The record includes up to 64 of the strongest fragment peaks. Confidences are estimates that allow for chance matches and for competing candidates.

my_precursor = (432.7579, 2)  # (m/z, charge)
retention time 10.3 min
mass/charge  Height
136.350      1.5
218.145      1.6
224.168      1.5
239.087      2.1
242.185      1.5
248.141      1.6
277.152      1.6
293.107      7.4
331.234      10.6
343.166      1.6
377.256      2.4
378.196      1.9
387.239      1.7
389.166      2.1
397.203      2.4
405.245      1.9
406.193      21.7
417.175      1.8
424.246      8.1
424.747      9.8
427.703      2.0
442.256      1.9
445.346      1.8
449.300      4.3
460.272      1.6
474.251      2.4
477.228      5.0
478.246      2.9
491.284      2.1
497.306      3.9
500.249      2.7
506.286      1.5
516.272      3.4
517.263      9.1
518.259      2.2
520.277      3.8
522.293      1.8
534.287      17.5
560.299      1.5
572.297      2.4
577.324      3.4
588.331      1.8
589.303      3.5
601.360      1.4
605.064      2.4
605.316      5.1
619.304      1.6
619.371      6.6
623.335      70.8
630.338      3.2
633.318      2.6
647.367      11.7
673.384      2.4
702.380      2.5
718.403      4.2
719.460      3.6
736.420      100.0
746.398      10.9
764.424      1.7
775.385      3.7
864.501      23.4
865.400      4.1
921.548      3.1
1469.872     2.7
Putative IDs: {"KLYEIAK": "99%"}
Modifications: none | Monoisotopic mass: 863.5117 Da | Share of listed intensity explained: 67% | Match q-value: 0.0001 | Protein match: Peptide hydrolase (PDIGIT_LOCUS10627, A0A9W4UK89) | Taxon: Periconia digitata | Precursor neutral mass: 863.501 Da | Residues whose order the peaks leave open: none
Peaks accounted for: 218.145 y2, 242.185 b2, 277.152 internal LY, 331.234 y3, 377.256 a3, 387.239 b3-H2O, 405.245 b3, 406.193 internal LYE, 424.246 prec-NH3²⁺, 442.256 y4-H2O, 460.272 y4, 477.228 internal YEIA, 516.272 b4-H2O, 517.263 b4-NH3, 534.287 b4, 605.316 y5-H2O, 619.371 a5, 623.335 y5, 630.338 b5-NH3, 647.367 b5, 718.403 b6, 736.420 y6

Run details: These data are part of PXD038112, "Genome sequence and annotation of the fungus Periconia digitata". Organism: Periconia digitata. Experimental condition: strain: Y3 (CNCM I-4278); material: mycelium. Proteins were digested with trypsin. For these measurements the instrument was timsTOF Pro.